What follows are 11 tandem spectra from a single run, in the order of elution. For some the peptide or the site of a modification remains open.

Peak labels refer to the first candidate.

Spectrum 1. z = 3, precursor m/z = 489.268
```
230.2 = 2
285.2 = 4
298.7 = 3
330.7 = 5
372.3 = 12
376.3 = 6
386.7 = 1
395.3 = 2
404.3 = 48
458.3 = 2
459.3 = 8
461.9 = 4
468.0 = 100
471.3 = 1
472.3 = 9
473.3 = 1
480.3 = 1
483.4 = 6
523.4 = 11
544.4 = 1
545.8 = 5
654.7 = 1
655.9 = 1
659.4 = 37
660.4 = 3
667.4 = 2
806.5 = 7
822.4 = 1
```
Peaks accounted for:
- 376.3: y1
- 523.4: y2
- 404.3: y4(2+)
- 461.9: y5(2+)
- 544.4: b4
- 659.4: b5
- 806.5: b6
- 472.3: b7(2+)
- 545.8: b8(2+)
- 483.4: precursor-18(3+)
Assignment: (+229.16)-TGGVDFHM(+15.99)K(+229.16), probability 99%
Calculated monoisotopic mass: 1464.7801 Da
From protein: Nucleolar protein 8 (NOL8, Q76FK4)
Location: 120-128
Taxon: Homo sapiens
Precursor neutral mass: 1464.782 Da

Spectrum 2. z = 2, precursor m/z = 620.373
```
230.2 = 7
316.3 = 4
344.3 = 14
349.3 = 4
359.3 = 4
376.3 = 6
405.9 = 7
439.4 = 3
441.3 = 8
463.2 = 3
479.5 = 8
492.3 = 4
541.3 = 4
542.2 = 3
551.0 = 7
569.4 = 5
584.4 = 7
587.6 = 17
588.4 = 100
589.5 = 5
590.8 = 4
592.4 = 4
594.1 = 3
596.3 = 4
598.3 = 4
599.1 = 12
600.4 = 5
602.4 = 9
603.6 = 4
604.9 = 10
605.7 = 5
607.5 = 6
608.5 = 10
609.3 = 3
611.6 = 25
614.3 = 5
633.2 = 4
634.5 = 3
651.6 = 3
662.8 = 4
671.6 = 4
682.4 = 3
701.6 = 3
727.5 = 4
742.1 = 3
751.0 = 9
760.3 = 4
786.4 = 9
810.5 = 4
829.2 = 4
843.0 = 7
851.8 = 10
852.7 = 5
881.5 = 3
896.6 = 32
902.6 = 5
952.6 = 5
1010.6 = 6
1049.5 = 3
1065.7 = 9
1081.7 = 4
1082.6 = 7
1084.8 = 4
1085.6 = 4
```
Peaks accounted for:
- 359.3: y3
- 671.6: y6
- 896.6: y8
- 344.3: b1
- 441.3: b2
- 569.4: b3
- 682.4: b4
- 810.5: b5
- 881.5: b6
- 952.6: b7
- 1065.7: b8
- 316.3: a1
- 611.6: precursor-18(2+)
Assignment: (+229.16)-NPQLQAAIR, probability 99%
Calculated monoisotopic mass: 1238.7298 Da
From protein: 2-(3-amino-3-carboxypropyl)histidine synthase subunit 1 (DPH1, Q9BZG8)
Location: 39-47
Taxon: Homo sapiens
Precursor neutral mass: 1238.731 Da

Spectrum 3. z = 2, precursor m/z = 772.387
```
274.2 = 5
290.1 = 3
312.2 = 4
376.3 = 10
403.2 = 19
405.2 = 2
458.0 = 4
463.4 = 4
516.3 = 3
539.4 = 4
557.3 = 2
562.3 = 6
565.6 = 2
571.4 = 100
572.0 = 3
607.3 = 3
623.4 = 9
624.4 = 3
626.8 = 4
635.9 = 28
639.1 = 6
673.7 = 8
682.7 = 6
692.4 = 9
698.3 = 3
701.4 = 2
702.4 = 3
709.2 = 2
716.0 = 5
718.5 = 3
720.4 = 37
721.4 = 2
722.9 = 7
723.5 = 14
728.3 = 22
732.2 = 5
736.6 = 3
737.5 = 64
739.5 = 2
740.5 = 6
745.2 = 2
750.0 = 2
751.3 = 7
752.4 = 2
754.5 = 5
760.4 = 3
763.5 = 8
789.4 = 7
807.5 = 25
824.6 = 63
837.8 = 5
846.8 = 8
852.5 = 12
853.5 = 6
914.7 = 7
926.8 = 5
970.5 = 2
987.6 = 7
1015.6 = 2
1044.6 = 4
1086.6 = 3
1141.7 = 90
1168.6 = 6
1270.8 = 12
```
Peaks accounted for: none made
Assignment: unknown
Precursor neutral mass: 1542.759 Da

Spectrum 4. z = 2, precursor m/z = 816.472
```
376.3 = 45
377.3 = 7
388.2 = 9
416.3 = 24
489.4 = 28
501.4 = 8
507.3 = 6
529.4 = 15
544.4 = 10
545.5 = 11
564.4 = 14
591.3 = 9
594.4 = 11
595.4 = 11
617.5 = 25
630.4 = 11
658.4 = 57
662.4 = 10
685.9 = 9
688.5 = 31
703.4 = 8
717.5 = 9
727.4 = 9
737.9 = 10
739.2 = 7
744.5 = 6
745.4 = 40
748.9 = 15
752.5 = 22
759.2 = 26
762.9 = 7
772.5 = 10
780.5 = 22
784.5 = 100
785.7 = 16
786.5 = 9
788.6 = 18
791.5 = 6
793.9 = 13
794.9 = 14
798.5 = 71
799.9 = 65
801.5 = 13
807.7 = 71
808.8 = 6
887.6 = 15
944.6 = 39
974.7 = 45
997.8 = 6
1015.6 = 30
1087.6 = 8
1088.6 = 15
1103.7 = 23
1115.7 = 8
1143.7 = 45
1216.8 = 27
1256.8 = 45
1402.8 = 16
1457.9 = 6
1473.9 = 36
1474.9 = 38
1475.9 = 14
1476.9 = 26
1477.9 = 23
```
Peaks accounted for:
- 376.3: y1
- 489.4: y2
- 617.5: y3
- 688.5: y4
- 887.6: y6
- 974.7: y7
- 1103.7: y8
- 1216.8: y9
- 416.3: b2
- 529.4: b3
- 658.4: b4
- 745.4: b5
- 944.6: b7
- 1015.6: b8
- 1143.7: b9
- 1256.8: b10
- 727.4: b5-18
- 798.5: b6-18
- 388.2: a2
- 501.4: a3
- 630.4: a4
- 807.7: precursor-18(2+)
- 377.3: y1 iso1
Assignment: (+229.16)-GELESAQAQIK(+229.16), probability 99%
Calculated monoisotopic mass: 1630.9296 Da
From protein: Centrosomal protein of 135 kDa (CEP135, Q66GS9)
Location: 692-702
Taxon: Homo sapiens
Precursor neutral mass: 1630.929 Da

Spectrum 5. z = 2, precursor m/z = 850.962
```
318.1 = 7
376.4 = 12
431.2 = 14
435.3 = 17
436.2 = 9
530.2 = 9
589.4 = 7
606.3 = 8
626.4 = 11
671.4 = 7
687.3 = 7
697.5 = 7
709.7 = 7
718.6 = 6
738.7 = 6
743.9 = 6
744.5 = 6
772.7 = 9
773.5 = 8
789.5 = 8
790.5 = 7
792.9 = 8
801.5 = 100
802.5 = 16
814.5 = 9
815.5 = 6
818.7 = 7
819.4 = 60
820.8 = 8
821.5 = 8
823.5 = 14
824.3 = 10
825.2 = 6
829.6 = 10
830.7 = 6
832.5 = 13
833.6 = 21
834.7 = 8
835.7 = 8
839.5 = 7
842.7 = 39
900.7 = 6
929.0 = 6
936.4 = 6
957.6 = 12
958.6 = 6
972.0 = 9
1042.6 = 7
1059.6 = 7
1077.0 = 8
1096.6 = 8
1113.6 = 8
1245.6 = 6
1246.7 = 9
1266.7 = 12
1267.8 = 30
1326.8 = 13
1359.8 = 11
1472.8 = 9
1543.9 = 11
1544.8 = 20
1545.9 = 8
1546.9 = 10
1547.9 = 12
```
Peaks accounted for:
- 435.3: y3
- 801.5: y7
- 1245.6: y11
- 671.4: b4
- 772.7: b5
- 900.7: b6
- 957.6: b7
- 1266.7: b10
- 802.5: y7 iso1
- 958.6: b7 iso1
Assignment: (+229.16)-LLSQTQGPPDYPR, probability 55% / something else, probability 45%
Precursor neutral mass: 1699.909 Da

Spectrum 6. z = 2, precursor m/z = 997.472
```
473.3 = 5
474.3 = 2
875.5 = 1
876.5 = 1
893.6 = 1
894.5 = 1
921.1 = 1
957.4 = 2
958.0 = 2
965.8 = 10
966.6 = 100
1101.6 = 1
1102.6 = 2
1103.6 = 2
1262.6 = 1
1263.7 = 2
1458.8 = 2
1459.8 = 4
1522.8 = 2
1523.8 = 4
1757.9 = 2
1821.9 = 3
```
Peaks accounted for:
- 473.3: b3
- 474.3: b3 iso1
Assignment: (+229.16)-AGDM(+15.99)IC(+57.02)PEC(+57.02)GLVVGDR, probability 60% / something else, probability 40%
Precursor neutral mass: 1992.929 Da

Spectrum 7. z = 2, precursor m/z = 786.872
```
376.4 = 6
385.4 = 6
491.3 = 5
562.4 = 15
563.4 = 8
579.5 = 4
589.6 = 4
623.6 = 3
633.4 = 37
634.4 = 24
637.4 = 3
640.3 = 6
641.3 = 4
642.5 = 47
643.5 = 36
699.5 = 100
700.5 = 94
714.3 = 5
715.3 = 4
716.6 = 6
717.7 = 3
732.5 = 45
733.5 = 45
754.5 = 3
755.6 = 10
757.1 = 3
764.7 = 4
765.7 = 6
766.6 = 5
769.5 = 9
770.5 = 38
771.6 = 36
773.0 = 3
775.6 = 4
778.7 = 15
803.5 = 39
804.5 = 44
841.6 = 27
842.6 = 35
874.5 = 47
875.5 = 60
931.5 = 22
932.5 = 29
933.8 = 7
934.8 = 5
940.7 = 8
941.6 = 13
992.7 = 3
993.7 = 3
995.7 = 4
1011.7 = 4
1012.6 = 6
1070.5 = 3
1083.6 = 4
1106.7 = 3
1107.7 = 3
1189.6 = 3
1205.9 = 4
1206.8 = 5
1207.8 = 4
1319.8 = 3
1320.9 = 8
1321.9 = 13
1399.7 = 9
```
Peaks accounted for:
- 385.4: y3
- 642.5: y5
- 699.5: y6
- 770.5: y7
- 841.6: y8
- 940.7: y9
- 1011.7: y10
- 1399.7: y14
- 491.3: b4
- 562.4: b5
- 633.4: b6
- 732.5: b7
- 803.5: b8
- 874.5: b9
- 931.5: b10
- 993.7: y10-18
- 714.3: b7-18
- 775.6: a8
Assignment: (+42.01)-MMGEAAVAAGPC(+57.02)PLR, probability 99%
Calculated monoisotopic mass: 1571.7258 Da
From protein: KICSTOR complex protein kaptin (KPTN, Q9Y664)
Location: 1-15
Taxon: Homo sapiens
Precursor neutral mass: 1571.729 Da

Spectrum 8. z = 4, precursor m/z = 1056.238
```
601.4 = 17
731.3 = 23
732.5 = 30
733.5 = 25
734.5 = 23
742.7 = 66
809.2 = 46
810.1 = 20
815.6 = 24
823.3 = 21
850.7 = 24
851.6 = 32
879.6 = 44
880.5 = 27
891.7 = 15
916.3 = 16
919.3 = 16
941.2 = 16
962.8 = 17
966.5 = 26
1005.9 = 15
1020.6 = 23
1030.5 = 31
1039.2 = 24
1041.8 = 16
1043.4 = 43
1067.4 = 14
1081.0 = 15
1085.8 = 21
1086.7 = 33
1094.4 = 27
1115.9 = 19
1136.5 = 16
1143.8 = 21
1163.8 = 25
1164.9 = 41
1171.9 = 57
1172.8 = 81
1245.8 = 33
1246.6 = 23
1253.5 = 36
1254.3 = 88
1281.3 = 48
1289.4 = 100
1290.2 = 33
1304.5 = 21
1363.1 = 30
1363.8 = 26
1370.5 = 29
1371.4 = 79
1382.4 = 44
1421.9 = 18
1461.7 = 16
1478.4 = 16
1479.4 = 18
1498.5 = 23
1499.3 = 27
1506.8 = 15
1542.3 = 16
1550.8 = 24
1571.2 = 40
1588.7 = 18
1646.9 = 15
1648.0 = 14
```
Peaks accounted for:
- 823.3: y7
- 1136.5: y10
- 1363.8: y12
- 809.2: y14(2+)
- 962.8: y17(2+)
- 1171.9: y21(2+)
- 1253.5: y22(2+)
- 1370.5: y24(2+)
- 601.4: b4
- 732.5: b5
- 879.6: b6
- 966.5: b7
- 1067.4: b8
- 1646.9: b14
- 880.5: b6 iso1
- 1648.0: b14 iso1
Assignment: (+229.16)-LSGNMFSTGSGNTYAYGVM(+15.99)DSGYRPNLSPEEAYDLGR, probability 98%
Calculated monoisotopic mass: 4220.9258 Da
From protein: Proteasome subunit beta type-8 (PSMB8, P28062)
Location: 193-229
Taxon: Homo sapiens
Precursor neutral mass: 4220.923 Da

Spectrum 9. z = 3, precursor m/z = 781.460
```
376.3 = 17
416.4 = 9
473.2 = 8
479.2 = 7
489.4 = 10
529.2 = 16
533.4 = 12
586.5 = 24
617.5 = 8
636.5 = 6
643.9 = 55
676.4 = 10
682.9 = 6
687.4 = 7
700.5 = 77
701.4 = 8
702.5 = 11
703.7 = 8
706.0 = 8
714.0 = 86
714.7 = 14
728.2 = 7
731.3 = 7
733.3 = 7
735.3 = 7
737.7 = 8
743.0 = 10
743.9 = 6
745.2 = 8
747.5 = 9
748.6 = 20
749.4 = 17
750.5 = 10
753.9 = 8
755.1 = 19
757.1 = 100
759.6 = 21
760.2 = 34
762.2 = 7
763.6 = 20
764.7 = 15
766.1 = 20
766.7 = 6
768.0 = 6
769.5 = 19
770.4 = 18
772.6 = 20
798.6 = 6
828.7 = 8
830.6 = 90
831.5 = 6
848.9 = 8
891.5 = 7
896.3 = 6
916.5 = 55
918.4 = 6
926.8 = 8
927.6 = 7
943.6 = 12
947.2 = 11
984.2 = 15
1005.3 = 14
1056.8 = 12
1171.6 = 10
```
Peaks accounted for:
- 533.4: y5
- 830.6: y8
- 943.6: y9
- 1171.6: y11
- 643.9: y12(2+)
- 757.1: b10(2+)
- 529.2: y10(2+) or b6(2+)
- 586.5: y11(2+) or b7(2+)
- 700.5: b2 or b9(2+)
- 1056.8: b6 or y10
- 831.5: y8 iso1
Assignment: (+229.16)-K(+229.16)LIGSVDDLLPSLPSSSR, probability 98%
Calculated monoisotopic mass: 2341.3623 Da
From protein: Protein-tyrosine kinase 2-beta (PTK2B, Q14289)
Location: 919-936
Taxon: Homo sapiens
Precursor neutral mass: 2341.358 Da

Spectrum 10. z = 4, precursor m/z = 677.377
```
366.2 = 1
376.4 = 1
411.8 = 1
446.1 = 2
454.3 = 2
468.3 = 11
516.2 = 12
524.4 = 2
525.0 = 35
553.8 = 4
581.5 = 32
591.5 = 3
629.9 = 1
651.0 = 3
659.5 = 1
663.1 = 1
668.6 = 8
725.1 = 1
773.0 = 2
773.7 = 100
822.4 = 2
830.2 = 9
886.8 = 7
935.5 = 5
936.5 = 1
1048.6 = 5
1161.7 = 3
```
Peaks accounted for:
- 376.4: y1
- 668.6: y9(2+)
- 446.1: y9(3+)
- 773.7: y11(2+)
- 516.2: y11(3+)
- 830.2: y12(2+)
- 553.8: y12(3+)
- 886.8: y13(2+)
- 591.5: y13(3+)
- 822.4: b5
- 935.5: b6
- 468.3: b6(2+)
- 1048.6: b7
- 525.0: b7(2+)
- 1161.7: b8
- 581.5: b8(2+)
- 936.5: b6 iso1
Assignment: (+229.16)-C(+57.02)SQC(+57.02)GILLPLPILNQHQEK(+229.16), probability 90%
Calculated monoisotopic mass: 2705.4763 Da
From protein: XIAP-associated factor 1 (XAF1, Q6GPH4)
Location: 267-285
Taxon: Homo sapiens
Precursor neutral mass: 2705.479 Da

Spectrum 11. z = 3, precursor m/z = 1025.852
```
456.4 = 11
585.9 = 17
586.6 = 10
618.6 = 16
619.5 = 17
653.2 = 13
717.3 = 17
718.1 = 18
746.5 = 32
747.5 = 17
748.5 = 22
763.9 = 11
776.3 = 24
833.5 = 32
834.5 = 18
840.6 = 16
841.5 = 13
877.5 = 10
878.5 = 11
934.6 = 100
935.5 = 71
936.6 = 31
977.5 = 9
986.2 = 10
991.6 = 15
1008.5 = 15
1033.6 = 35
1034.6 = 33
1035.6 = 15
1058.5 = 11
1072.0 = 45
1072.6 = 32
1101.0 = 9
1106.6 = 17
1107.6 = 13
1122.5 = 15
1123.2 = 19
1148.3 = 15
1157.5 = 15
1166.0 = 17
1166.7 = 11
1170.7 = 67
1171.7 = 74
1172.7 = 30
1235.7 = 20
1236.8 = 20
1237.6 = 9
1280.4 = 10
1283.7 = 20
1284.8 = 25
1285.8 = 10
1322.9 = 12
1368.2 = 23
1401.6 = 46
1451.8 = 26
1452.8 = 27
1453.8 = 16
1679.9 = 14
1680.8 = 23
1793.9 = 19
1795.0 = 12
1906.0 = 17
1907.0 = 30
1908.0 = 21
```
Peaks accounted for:
- 746.5: y6
- 833.5: y7
- 934.6: y8
- 1033.6: y9
- 1170.7: y10
- 585.9: y10(2+)
- 1283.7: y11
- 763.9: y13(2+)
- 456.4: b2
- 619.5: b3
- 748.5: b4
- 991.6: b6
- 1106.6: b7
- 1235.7: b8
- 1451.8: b10
- 1679.9: b12
- 840.6: b12(2+)
- 1906.0: b14
- 1072.0: b16(2+)
- 1122.5: b17(2+)
- 1166.0: b18(2+)
- 877.5: b5 or y15(2+)
- 747.5: y6 iso1
- 834.5: y7 iso1
- 935.5: y8 iso1
- 1107.6: b7 iso1
- 1452.8: b10 iso1
Assignment: (+229.16)-ILYEENDESEVEIIHVTSPMLETR, probability 99%
Calculated monoisotopic mass: 3074.5321 Da
From protein: Dipeptidyl peptidase 8 (DPP8, Q6V1X1)
Location: 301-324
Taxon: Homo sapiens
Precursor neutral mass: 3074.534 Da

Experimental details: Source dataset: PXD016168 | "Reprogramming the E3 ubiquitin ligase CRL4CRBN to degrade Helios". Species sampled: Homo sapiens. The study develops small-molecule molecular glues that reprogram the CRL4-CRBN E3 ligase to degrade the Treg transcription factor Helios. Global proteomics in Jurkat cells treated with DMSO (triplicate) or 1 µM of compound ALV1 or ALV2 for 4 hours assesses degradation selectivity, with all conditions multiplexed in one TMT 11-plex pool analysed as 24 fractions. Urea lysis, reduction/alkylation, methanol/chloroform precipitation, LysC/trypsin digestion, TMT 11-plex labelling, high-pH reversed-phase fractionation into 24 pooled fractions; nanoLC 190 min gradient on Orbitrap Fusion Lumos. Sample conditions: run type: fraction series; strain: Jurkat; material: cells; health: T-cell acute lymphoblastic leukemia cell line; time: 4 hours; tmt channels: vehicle (DMSO) x3, ALV1 1 µM, ALV2 1 µM; fraction: 17. The peptides result from digestion with trypsin. Instrument: Orbitrap Fusion Lumos (fragmentation by CID). Fragment tolerance: 0.5 m/z.